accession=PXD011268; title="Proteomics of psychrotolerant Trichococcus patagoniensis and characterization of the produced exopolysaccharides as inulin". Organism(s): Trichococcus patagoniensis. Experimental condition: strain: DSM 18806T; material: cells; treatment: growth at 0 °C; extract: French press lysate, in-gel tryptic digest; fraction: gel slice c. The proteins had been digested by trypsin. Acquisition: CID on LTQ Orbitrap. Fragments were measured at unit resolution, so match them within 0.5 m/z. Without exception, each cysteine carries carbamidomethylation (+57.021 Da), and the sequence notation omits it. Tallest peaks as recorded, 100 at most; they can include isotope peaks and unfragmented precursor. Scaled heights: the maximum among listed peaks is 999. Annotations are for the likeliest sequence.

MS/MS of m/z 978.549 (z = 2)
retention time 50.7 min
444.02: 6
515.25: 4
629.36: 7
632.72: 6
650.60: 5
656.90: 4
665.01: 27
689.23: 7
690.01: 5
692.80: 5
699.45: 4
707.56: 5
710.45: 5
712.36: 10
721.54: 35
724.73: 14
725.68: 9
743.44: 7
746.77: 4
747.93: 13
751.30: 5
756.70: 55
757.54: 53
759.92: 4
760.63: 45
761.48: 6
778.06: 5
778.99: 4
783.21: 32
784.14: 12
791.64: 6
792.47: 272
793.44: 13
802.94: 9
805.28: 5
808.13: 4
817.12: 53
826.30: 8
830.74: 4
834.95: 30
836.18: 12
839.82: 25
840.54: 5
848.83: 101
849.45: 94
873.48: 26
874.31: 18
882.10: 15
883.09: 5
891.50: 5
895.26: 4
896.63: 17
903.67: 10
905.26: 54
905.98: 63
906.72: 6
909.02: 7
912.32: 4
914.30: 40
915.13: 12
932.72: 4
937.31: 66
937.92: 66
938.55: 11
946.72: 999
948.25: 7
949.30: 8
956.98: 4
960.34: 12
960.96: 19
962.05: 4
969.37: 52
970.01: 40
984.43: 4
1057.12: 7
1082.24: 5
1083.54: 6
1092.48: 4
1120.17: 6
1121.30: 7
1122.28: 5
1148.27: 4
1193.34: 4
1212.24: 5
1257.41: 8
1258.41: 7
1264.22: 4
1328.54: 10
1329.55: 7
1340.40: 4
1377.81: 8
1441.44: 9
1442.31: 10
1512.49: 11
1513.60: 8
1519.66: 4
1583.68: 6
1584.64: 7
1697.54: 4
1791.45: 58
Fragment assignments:
y17++	914.30
b12++	665.01
b13++ +L	721.54
b15++ +AA	792.47
b16++ +I	848.83
Peptide matches: {"EALRM(ox)GAEVFHALAAILK": "99%"}
Elemental formula: C88H146N24O24S
Bond coverage: 5 of 17
Order not fixed by the main ion series: A2-A12, L17-K18